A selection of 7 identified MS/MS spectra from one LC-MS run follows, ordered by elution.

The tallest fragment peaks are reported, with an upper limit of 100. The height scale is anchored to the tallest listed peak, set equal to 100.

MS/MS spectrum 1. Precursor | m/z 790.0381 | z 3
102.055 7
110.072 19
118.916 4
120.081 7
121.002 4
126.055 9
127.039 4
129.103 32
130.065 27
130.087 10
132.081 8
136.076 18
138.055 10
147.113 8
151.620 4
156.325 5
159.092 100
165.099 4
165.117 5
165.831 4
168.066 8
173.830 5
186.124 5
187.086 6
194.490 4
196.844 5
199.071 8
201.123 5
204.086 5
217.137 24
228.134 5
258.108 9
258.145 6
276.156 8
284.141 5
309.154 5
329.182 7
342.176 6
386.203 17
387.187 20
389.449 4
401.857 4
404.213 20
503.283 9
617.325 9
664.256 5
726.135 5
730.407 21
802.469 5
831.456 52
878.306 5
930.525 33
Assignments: 147.113 is y1 +K, 276.156 is y2 +E, 404.213 is y3 +Q, 503.283 is y4 +V, 617.325 is y5 +N, 730.407 is y6 +L, 831.456 is y7 +T, 930.525 is y8 +V, 129.103 is y1-H2O, 130.087 is y1-NH3, 258.145 is y2-H2O, 386.203 is y3-H2O, 387.187 is y3-NH3, 199.071 is b2-H2O, 102.055 is a1, 201.123 is int VT, 228.134 is int LN, 258.108 is int QE, 329.182 is int TLN, 342.176 is int NVQ, 159.092 is immonium W
Assignment: ESKTDNESSEGSWVTLNVQEK as its M+1 isotope (confidence 90%)
Mods: none
Formula: C98H155N27O41
Backbone bonds with an ion: 8 of 20
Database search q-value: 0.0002
Protein: Ras GTPase-activating-like protein IQGAP2 (Iqgap2, Q3UQ44)
Order taken from the database: E1-W13

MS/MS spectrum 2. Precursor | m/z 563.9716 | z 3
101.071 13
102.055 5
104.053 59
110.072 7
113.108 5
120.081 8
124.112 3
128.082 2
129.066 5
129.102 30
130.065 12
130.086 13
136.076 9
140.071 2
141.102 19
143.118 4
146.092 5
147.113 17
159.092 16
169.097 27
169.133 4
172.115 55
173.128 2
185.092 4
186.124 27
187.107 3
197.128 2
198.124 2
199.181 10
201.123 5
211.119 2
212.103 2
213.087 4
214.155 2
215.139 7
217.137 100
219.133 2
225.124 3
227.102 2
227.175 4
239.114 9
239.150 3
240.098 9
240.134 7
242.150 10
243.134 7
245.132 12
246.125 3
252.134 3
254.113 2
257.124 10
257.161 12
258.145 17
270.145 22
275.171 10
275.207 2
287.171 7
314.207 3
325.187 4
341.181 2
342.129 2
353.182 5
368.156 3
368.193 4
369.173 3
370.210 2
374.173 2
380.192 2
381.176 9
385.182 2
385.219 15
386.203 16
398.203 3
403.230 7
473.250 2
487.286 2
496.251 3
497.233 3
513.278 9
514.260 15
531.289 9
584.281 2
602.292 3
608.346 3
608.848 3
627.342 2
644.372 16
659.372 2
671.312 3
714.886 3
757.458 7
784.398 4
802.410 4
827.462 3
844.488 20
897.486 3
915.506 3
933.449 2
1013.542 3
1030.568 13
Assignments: 147.113 is y1 +K, 275.171 is y2 +Q, 403.230 is y3 +Q, 531.289 is y4 +Q, 644.372 is y5 +L, 757.458 is y6 +L, 844.488 is y7 +S, 1030.568 is y8 +W, 608.346 is y9²⁺ +K(cam), 245.132 is b2 +ML, 374.173 is b3 +E, 933.449 is b7, 129.102 is y1-H2O, 130.086 is y1-NH3, 257.161 is y2-H2O, 258.145 is y2-NH3, 385.219 is y3-H2O, 386.203 is y3-NH3, 513.278 is y4-H2O, 514.260 is y4-NH3, 627.342 is y5-NH3, 827.462 is y7-NH3, 1013.542 is y8-NH3, 217.137 is a2, 173.128 is int SL-CO, 199.181 is int LL-CO, 201.123 is int SL, 214.155 is int LQ-CO, 215.139 is int LE-CO, 225.124 is int LE-H2O, 227.175 is int LL, 242.150 is int LQ, 243.134 is int LE, 257.124 is int QQ, 287.171 is int TK(cam), 314.207 is int SLL, 370.210 is int LQQ, 385.182 is int QQQ, 473.250 is int TK(cam)W, 602.292 is int ETK(cam)W, 101.071 is immonium Q, 102.055 is immonium E, 104.053 is immonium M, 159.092 is immonium W, 608.848 is y9²⁺ M+1
Assignment: MLETK(cam)WSLLQQQK (confidence 85%)
Mods: carbamidomethylation on K5
Formula: C75H124N20O22S
Precursor error: +0.6 ppm
Backbone bonds with an ion: 11 of 12
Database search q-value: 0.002
Protein: Keratin, type II cytoskeletal 8 (Krt8, P11679)
Order taken from the database: M1-L2

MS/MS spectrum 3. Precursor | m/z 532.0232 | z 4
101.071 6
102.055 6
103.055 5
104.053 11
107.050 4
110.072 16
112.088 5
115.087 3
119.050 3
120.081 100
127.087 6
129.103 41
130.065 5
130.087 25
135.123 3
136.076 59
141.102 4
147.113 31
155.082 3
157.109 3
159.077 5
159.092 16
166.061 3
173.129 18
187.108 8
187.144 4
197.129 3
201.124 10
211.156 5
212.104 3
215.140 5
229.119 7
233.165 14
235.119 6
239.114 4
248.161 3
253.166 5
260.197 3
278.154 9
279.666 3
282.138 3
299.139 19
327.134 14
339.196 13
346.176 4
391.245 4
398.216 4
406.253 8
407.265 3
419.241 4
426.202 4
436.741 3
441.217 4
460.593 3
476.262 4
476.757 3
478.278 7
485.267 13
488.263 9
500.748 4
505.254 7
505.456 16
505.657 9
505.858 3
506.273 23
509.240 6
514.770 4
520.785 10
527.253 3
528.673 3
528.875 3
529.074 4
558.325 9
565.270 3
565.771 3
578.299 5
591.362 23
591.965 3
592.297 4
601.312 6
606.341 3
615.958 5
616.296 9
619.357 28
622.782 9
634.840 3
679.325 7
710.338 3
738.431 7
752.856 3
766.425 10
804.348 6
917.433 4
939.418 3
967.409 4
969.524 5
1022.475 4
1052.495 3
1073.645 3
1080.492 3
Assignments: 147.113 is y1 +K, 278.154 is y2 +M, 441.217 is y3 +Y, 500.748 is y8²⁺, 565.270 is y9²⁺ +E, 622.782 is y10²⁺ +D, 679.325 is y11²⁺ +L, 752.856 is y12²⁺ +F, 419.241 is b3 +RVY, 506.273 is b4 +S, 619.357 is b5 +L, 766.425 is b6 +F, 129.103 is y1-H2O, 130.087 is y1-NH3, 488.263 is b4-H2O, 391.245 is a3, 478.278 is a4, 591.362 is a5, 738.431 is a6, 101.071 is immonium Q, 102.055 is immonium E, 104.053 is immonium M, 112.088 is immonium R-NH3, 120.081 is immonium F, 136.076 is immonium Y, 565.771 is y9²⁺ M+1
Assignment: RVYSLFLDESRSTQYMK as its M+2 isotope (confidence 99%)
Mods: none
Formula: C94H147N25O29S
Backbone bonds with an ion: 10 of 16
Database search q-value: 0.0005
Protein: RuvB-like 2 (Ruvbl2, Q9WTM5)
Order taken from the database: R1-Y3, S10-Q14

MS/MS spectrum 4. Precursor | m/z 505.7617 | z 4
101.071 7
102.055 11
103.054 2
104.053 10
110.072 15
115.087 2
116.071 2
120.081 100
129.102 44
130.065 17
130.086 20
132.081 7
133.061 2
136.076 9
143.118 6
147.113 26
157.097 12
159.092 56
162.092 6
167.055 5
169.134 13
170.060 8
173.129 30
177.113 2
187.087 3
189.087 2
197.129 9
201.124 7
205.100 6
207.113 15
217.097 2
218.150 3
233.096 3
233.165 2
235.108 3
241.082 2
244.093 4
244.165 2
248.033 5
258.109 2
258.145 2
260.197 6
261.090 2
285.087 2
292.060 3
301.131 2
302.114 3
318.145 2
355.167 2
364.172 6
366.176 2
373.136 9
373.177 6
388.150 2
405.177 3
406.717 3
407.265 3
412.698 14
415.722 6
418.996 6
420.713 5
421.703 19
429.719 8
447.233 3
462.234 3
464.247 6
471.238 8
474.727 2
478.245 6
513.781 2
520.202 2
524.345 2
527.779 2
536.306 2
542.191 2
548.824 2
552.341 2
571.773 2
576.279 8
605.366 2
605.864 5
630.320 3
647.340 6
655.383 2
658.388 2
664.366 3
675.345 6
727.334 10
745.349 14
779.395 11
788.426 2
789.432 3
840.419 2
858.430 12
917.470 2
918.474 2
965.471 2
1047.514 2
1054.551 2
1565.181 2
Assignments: 147.113 is y1 +K, 260.197 is y2 +L, 407.265 is y3 +F, 536.306 is y4 +E, 664.366 is y5 +Q, 779.395 is y6 +D, 965.471 is y7 +W, 258.145 is b2 +EK, 630.320 is b5 +RTD, 745.349 is b6 +D, 373.177 is b6²⁺, 858.430 is b7 +I, 429.719 is b7²⁺, 478.245 is b8²⁺ +P, 1054.551 is b9 +V, 527.779 is b9²⁺, 129.102 is y1-H2O, 130.086 is y1-NH3, 647.340 is y5-NH3, 474.727 is y7-NH3²⁺, 1047.514 is y8-NH3, 727.334 is b6-H2O, 364.172 is b6-H2O²⁺, 840.419 is b7-H2O, 420.713 is b7-H2O²⁺, 102.055 is a1, 169.134 is int PV-CO, 197.129 is int PV, 244.093 is int DQ, 258.109 is int QE, 302.114 is int WD, 373.136 is int DQE, 405.177 is int QEF, 520.202 is int DQEF, 101.071 is immonium Q, 120.081 is immonium F, 159.092 is immonium W
Assignment: EKRTDDIPVWDQEFLK as its M+1 isotope (confidence 99%)
Mods: none
Formula: C91H139N23O29
Backbone bonds with an ion: 12 of 15
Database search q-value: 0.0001
Protein: S-phase kinase-associated protein 1 (Skp1, Q9WTX5)
Order taken from the database: E1-K2, R3-D5

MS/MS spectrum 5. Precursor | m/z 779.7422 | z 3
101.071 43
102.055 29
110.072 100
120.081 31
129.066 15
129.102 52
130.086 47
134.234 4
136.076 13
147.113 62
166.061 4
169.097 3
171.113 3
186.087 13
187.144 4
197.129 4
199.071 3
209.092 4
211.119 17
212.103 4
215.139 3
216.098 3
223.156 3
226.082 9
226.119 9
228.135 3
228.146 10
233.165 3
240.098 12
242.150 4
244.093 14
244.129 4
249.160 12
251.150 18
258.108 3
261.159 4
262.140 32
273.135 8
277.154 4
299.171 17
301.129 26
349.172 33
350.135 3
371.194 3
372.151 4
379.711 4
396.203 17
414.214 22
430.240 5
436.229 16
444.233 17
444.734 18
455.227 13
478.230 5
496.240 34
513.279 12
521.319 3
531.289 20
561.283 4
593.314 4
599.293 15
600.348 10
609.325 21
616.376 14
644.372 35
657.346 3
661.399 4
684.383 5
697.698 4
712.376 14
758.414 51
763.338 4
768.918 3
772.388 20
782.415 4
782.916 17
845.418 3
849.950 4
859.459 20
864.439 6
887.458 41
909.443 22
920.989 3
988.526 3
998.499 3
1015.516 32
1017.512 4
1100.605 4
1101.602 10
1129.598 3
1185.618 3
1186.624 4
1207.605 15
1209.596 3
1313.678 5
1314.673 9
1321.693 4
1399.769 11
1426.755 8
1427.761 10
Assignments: 147.113 is y1 +K, 262.140 is y2 +D, 349.172 is y3 +S, 496.240 is y4 +F, 609.325 is y5 +I, 772.388 is y6 +Y, 909.443 is y7 +H, 455.227 is y7²⁺, 1207.605 is y10 +GQI, 228.146 is b2 +AR, 430.240 is b4 +TT, 531.289 is b5 +T, 644.372 is b6 +L, 758.414 is b7 +N, 379.711 is b7²⁺, 887.458 is b8 +E, 444.233 is b8²⁺, 1015.516 is b9 +Q, 1185.618 is b11 +LG, 593.314 is b11²⁺, 1313.678 is b12 +Q, 657.346 is b12²⁺, 1426.755 is b13 +I, 782.415 is b14²⁺ +H, 129.102 is y1-H2O, 130.086 is y1-NH3, 244.129 is y2-H2O, 478.230 is y4-H2O, 211.119 is b2-NH3, 513.279 is b5-H2O, 371.194 is b7-NH3²⁺, 998.499 is b9-NH3, 616.376 is a6, 859.459 is a8, 171.113 is int LG, 186.087 is int GQ, 187.144 is int TL-CO, 197.129 is int TL-H2O, 215.139 is int TL, 216.098 is int NE-CO, 223.156 is int IH-CO, 226.082 is int NE-H2O, 228.135 is int LN, 233.165 is int IF-CO, 240.098 is int EQ-H2O, 242.150 is int QL, 244.093 is int NE, 249.160 is int YI-CO, 251.150 is int IH, 258.108 is int EQ, 261.159 is int IF, 273.135 is int HY-CO, 277.154 is int YI, 299.171 is int QLG, 301.129 is int HY, 350.135 is int FSD, 372.151 is int NEQ, 414.214 is int IHY, 436.229 is int GQIH, 561.283 is int HYIF, 101.071 is immonium Q, 102.055 is immonium E, 110.072 is immonium H, 120.081 is immonium F, 136.076 is immonium Y, 444.734 is b8²⁺ M+1, 782.916 is b14²⁺ M+1, 1186.624 is b11 M+1, 1314.673 is b12 M+1, 1427.761 is b13 M+1
Assignment: ARTTTLNEQLGQIHYIFSDK as its M+2 isotope (confidence 99%)
Mods: none
Formula: C103H163N29O33
Backbone bonds with an ion: 17 of 19
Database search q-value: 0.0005
Protein: Phospholipid-transporting ATPase IC (Atp8b1, Q148W0)
Order taken from the database: A1-R2

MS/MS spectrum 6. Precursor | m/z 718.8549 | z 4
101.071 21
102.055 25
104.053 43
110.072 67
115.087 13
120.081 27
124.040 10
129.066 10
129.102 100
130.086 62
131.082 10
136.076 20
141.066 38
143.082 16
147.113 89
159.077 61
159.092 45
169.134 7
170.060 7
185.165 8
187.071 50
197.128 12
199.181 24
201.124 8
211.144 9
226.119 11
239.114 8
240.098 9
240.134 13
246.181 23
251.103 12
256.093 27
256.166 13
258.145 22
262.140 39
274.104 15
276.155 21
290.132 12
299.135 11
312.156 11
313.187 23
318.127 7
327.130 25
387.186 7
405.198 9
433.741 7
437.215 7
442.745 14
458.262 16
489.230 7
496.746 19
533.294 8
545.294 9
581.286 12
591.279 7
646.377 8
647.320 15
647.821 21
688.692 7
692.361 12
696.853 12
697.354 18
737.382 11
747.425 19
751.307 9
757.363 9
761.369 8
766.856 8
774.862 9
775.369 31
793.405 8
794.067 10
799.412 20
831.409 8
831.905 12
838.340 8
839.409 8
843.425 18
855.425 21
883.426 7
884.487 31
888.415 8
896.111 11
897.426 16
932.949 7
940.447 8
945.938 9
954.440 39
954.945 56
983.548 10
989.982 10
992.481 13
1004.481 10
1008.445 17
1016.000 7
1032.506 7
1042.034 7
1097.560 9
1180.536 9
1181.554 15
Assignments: 147.113 is y1 +K, 276.155 is y2 +E, 405.198 is y3 +E, 533.294 is y4 +K, 646.377 is y5 +L, 747.425 is y6 +T, 884.487 is y7 +H, 442.745 is y7²⁺, 983.548 is y8 +V, 737.382 is y18³⁺, 799.412 is y19³⁺ +W, 187.071 is b2 +GE, 274.104 is b3 +S, 129.102 is y1-H2O, 130.086 is y1-NH3, 258.145 is y2-H2O, 387.186 is y3-H2O, 433.741 is y7-H2O²⁺, 256.093 is b3-H2O, 327.130 is b4-H2O, 159.077 is a2, 101.071 is immonium Q, 102.055 is immonium E, 104.053 is immonium M, 110.072 is immonium H, 159.092 is immonium W
Assignment: GESAMWQQRVQQMAEQVHTLKEEK as its M+1 isotope (confidence 95%)
Mods: none
Formula: C121H195N37O40S2
Backbone bonds with an ion: 12 of 23
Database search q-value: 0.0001
Protein: Golgin subfamily A member 2 (Golga2, Q921M4)
Order taken from the database: G1-E2, A4-M5, Q7-Q16

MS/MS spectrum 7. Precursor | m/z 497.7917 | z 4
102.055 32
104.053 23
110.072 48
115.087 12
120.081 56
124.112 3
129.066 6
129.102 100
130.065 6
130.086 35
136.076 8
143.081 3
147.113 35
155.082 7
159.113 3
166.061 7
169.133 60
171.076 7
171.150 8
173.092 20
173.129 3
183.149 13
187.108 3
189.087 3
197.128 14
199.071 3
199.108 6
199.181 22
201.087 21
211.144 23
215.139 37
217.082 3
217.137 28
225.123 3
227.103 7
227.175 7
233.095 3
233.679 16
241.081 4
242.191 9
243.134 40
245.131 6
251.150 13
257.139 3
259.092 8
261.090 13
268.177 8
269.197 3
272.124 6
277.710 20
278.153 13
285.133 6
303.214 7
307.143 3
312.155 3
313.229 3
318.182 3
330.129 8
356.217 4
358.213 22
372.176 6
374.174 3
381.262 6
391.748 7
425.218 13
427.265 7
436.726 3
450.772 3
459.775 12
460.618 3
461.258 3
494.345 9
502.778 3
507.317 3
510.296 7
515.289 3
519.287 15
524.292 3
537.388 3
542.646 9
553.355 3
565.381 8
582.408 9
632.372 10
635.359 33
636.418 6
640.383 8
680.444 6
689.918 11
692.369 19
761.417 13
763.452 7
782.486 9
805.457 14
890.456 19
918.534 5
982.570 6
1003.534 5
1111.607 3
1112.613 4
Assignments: 147.113 is y1 +K, 278.153 is y2 +M, 425.218 is y3 +F, 635.359 is y5 +PL, 318.182 is y5²⁺, 763.452 is y6 +K, 582.408 is b5, 782.486 is b7 +AE, 391.748 is b7²⁺, 427.265 is b8²⁺ +A, 982.570 is b9 +E, 1111.607 is b10 +E, 129.102 is y1-H2O, 130.086 is y1-NH3, 268.177 is b2-NH3, 381.262 is b3-NH3, 494.345 is b4-NH3, 565.381 is b5-NH3, 636.418 is b6-NH3, 272.124 is int AAE, 330.129 is int EAE, 358.213 is int PLF, 372.176 is int EEL, 102.055 is immonium E, 104.053 is immonium M, 120.081 is immonium F, 1112.613 is b10 M+1
Assignment: KRLLAAEAEELKPLFMK as its M+1 isotope (confidence 99%)
Mods: none
Formula: C91H155N23O24S
Backbone bonds with an ion: 10 of 16
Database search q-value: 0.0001
Protein: Sterol O-acyltransferase 1 (Soat1, Q61263)
Order taken from the database: K1-A5, A6-E7, P13-L14

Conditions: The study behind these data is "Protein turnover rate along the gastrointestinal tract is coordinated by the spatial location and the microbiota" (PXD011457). The sample under study is from Mus musculus. Recorded for this sample: fraction: SAX fraction pH 3. Protease for the digest: trypsin. The method of fragmentation was HCD.